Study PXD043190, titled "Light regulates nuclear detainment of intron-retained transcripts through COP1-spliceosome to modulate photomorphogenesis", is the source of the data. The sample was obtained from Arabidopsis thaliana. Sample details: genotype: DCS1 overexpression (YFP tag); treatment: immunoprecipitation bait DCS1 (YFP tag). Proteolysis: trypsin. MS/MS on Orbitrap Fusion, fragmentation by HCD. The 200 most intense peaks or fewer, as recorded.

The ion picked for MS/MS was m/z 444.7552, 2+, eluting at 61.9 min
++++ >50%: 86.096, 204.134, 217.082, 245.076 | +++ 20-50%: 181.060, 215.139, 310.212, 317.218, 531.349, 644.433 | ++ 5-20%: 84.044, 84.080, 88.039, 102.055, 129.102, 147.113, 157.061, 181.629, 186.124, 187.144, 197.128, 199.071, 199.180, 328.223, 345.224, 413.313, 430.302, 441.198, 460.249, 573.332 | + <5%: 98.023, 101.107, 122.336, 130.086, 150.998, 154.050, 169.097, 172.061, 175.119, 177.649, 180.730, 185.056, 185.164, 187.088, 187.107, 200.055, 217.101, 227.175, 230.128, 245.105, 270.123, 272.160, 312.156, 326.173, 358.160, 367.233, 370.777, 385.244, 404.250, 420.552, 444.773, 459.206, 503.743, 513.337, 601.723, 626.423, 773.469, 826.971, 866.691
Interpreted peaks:
immonium E-H2O: 84.04
immonium K-NH3: 84.08
immonium L/I: 86.10
a1: 88.04
immonium K: 101.11
immonium E: 102.06
y1-H2O: 129.10
y1-NH3: 130.09
y1: 147.11
y2-H2O: 186.12
y2-NH3: 187.11
int. LT-CO: 187.14
int. LT-H2O: 197.13
int. LI-CO: 199.18
y2: 204.13
int. LT: 215.14
a2: 217.08
int. LI: 227.18
b2: 245.08
int. LTL-H2O: 310.21
y3: 317.22
int. LTL: 328.22
b3: 358.16
int. TLIG: 385.24
y4: 430.30
b4-H2O: 441.20
b4: 459.21
y5-H2O: 513.34
y5: 531.35
y6-H2O: 626.42
y6: 644.43
y7: 773.47
Top candidate: DELTLIGK (99%)
Share of listed intensity explained: 79% | Backbone bonds with an ion: 7 of 7 | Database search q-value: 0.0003 | Neutral mass: 887.496 Da